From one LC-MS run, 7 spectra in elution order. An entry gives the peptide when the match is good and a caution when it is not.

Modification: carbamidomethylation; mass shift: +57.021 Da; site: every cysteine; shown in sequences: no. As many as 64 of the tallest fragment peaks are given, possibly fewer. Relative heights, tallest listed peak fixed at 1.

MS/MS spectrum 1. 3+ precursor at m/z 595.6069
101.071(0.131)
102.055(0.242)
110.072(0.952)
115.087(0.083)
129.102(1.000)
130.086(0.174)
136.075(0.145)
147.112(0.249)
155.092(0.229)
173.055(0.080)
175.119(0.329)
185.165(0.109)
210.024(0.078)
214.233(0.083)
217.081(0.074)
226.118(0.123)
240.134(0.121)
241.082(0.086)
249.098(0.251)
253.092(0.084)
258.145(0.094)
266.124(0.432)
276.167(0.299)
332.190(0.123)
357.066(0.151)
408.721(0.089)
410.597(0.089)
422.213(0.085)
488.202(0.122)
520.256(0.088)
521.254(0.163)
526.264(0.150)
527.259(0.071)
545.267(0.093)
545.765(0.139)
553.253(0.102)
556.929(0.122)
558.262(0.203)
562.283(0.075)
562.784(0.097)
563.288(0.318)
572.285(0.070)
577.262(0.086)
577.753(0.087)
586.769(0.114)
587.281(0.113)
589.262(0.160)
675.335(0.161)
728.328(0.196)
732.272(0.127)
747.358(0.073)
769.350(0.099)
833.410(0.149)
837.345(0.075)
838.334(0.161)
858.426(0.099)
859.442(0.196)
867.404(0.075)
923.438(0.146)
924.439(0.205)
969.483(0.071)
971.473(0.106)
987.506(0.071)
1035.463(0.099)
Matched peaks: no assignments
Matches: no reliable match

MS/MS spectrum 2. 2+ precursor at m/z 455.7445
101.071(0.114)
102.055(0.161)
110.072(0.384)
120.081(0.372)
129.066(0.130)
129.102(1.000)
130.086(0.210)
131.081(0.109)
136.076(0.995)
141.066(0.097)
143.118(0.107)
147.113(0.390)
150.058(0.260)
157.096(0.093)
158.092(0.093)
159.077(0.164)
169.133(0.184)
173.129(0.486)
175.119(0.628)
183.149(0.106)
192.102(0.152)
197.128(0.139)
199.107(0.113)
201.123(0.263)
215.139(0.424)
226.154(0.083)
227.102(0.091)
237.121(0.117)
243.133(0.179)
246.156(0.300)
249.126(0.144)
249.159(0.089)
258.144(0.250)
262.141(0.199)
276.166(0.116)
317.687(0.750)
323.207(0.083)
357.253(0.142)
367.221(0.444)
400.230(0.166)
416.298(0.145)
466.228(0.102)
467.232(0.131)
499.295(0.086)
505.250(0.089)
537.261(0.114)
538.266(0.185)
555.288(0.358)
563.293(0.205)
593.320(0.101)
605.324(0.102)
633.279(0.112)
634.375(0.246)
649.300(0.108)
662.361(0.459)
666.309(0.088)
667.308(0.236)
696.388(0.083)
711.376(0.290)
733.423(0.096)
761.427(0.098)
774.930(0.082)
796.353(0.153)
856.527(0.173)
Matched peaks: 136.076 (immonium Y), 150.058 (y1), 249.126 (y2), 400.230 (b3), 563.293 (b4), 662.361 (b5), 761.427 (b6)
Matches: {"RKDYVVM": "unlikely, 30%", "another sequence or form": "likely, 70%"}

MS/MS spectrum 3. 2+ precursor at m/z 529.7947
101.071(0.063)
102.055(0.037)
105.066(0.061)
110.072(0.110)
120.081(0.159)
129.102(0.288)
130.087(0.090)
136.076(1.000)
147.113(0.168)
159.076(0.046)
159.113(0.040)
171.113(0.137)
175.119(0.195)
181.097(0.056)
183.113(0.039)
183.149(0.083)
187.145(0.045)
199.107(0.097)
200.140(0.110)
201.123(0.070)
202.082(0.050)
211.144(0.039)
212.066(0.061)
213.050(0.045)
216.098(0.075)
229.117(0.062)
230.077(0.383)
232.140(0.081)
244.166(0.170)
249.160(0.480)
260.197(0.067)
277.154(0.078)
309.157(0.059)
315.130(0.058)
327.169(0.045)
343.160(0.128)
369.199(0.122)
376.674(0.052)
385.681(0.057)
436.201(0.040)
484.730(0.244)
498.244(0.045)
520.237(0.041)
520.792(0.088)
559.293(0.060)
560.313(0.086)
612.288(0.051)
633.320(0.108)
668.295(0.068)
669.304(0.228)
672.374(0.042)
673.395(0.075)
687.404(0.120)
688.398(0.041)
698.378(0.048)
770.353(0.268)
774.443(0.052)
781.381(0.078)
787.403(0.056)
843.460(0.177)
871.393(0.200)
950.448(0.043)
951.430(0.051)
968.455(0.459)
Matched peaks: 101.071 (a1), 102.055 (immonium E), 129.102 (y1-H2O), 130.087 (y1-NH3), 147.113 (y1), 260.197 (y2), 520.792 (precursor-H2O++), 668.295 (b7-H2O), 687.404 (y6), 781.381 (b8-H2O)
Matches: {"QGSVNEALLK": "likely, 70%", "another sequence or form": "unlikely, 30%"}

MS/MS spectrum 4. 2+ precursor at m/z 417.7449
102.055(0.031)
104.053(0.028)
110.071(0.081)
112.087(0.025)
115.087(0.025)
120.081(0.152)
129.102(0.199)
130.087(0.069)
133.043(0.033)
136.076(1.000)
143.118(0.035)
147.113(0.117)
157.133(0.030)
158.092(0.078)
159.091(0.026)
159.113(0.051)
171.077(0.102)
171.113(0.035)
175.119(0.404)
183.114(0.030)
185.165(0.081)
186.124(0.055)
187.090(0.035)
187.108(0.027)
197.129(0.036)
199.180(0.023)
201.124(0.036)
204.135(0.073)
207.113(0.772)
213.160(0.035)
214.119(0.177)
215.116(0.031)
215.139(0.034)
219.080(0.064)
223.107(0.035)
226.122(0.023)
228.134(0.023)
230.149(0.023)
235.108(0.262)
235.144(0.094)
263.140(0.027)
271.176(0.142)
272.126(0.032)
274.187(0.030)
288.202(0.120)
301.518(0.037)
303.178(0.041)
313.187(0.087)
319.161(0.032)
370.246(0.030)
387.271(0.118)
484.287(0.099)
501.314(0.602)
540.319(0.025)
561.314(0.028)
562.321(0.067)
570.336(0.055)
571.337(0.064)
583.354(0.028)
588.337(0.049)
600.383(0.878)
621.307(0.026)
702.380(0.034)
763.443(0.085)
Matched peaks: 112.087 (immonium R-NH3), 136.076 (immonium Y), 158.092 (y1-NH3), 175.119 (y1), 185.165 (VI-CO internal), 186.124 (VN-CO internal), 207.113 (a2), 213.160 (VI internal), 214.119 (VN internal), 235.108 (b2), 235.144 (YV-CO internal), 263.140 (YV internal), 271.176 (y2-NH3), 288.202 (y2), 313.187 (VNV internal), 370.246 (y3-NH3), 387.271 (y3), 484.287 (y4-NH3), 501.314 (y4), 583.354 (y5-NH3), 600.383 (y5), 763.443 (y6)
Matches: {"AYVNVIR": "confident, 98%"}
Theoretical neutral mass: 833.4759 Da | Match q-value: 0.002 | Residues the ladder does not order: none

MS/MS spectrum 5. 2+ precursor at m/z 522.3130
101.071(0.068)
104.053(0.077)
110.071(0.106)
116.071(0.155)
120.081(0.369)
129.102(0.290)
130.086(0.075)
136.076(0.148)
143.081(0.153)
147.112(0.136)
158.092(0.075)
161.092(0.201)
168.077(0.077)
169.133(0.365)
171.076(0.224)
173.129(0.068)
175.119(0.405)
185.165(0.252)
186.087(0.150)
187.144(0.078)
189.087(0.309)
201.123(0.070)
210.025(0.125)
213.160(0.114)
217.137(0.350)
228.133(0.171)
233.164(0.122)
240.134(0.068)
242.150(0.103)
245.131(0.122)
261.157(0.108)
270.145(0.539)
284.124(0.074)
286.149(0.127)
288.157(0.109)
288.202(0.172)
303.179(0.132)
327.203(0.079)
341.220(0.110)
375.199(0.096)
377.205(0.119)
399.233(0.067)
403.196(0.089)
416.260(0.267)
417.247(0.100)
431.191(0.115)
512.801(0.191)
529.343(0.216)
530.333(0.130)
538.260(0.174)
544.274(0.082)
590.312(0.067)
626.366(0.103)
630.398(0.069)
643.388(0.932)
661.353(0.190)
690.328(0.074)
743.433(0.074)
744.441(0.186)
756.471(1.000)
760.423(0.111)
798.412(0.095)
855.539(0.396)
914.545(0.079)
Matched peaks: 101.071 (immonium Q), 158.092 (y1-NH3), 161.092 (a2), 171.076 (b2-H2O), 173.129 (TV-CO internal), 175.119 (y1), 185.165 (VI-CO internal), 189.087 (b2), 201.123 (TV internal), 213.160 (VI internal), 228.133 (IN internal), 242.150 (IQ internal), 270.145 (b3-H2O), 286.149 (y2-NH3), 288.157 (b3), 303.179 (y2), 327.203 (VIN internal), 341.220 (INL internal), 399.233 (y3-NH3), 416.260 (y3), 529.343 (y4), 626.366 (y5-NH3), 643.388 (y5), 756.471 (y6), 855.539 (y7)
Matches: {"STVINLIQR": "confident, 99%"}
Theoretical neutral mass: 1042.6135 Da | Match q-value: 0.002 | From protein: Uncharacterized protein (DPMN_093692, A0A9D4L3S0) | Residues the ladder does not order: S1-T2

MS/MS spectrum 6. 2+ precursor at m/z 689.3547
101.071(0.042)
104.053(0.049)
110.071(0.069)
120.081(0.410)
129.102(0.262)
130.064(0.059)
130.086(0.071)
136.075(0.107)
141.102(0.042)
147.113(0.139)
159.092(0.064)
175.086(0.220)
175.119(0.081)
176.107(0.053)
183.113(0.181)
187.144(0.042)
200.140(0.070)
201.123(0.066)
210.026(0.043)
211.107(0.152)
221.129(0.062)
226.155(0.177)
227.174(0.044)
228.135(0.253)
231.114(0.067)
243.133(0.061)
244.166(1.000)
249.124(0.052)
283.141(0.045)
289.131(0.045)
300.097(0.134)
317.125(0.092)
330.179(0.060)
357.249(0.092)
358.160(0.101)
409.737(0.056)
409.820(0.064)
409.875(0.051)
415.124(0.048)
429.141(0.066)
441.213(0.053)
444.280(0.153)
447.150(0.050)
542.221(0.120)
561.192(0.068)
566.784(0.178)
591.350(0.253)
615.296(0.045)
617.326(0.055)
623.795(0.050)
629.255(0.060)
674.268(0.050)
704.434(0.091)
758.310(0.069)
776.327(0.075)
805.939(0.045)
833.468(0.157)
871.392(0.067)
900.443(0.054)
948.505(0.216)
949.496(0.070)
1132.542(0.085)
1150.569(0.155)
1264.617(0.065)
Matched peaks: no assignments
Matches: no peptide assigned

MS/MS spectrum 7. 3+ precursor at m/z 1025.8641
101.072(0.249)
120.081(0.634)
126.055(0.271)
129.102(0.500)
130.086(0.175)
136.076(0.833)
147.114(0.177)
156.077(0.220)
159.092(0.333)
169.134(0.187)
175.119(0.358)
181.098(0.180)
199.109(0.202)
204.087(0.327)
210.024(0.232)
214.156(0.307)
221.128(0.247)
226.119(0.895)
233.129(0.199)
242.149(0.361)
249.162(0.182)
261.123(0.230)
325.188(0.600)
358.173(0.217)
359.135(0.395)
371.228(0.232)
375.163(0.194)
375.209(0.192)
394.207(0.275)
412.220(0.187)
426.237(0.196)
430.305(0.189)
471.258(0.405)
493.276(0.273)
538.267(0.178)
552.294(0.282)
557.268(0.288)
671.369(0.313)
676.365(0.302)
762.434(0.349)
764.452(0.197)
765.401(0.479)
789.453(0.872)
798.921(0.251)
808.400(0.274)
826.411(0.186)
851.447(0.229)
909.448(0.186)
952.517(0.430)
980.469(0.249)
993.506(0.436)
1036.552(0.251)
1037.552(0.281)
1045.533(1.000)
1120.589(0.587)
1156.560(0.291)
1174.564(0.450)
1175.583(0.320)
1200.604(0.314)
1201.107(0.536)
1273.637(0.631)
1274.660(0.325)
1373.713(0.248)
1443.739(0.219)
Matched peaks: no assignments
Matches: unassigned

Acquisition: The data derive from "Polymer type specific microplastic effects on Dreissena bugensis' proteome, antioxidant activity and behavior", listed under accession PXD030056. The sample was obtained from Dreissena rostriformis bugensis. Conditions of this sample: material: digestive gland. Proteolysis: trypsin. Instrument of acquisition: Q Exactive HF-X.